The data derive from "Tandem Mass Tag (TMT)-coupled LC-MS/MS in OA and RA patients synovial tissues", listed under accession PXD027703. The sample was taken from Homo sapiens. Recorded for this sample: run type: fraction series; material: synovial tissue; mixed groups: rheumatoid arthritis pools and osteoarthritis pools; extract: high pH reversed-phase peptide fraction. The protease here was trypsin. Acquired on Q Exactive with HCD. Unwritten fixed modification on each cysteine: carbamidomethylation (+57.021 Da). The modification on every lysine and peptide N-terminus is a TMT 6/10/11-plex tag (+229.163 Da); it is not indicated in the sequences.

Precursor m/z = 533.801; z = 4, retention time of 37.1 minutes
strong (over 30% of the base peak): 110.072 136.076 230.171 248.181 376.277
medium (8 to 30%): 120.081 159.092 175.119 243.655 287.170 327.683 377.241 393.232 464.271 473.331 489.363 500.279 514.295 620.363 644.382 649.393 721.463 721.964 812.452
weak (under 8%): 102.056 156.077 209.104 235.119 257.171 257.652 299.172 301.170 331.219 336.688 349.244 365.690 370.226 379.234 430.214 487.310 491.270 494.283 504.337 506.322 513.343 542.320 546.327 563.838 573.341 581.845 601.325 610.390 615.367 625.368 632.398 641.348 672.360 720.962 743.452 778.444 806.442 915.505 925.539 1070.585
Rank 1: FHTGLVDAHLYCLK (confidence 0.99)
PTMs: only the fixed ones
Molecular formula: C93[13C]8H156N22[15N]2O24S
Explained intensity: 54%
Bond coverage: 11 of 13
Organism: Homo sapiens
Observed mass: 2131.175 Da
Explained peaks: [(110.072, "H immonium"), (120.081, "F immonium"), (136.076, "Y immonium"), (209.104, "internal AH"), (230.171, "cleaved tag"), (257.652, "b2 2+"), (299.172, "b3-H2O 2+"), (327.683, "b4-H2O 2+"), (336.688, "b4 2+"), (349.244, "a1"), (376.277, "y1"), (377.241, "b1"), (393.232, "b5 2+"), (489.363, "y2"), (491.270, "b7-H2O 2+"), (500.279, "b7 2+"), (514.295, "b2"), (649.393, "y3"), (672.360, "b4"), (812.452, "y4"), (925.539, "y5"), (1070.585, "b8")]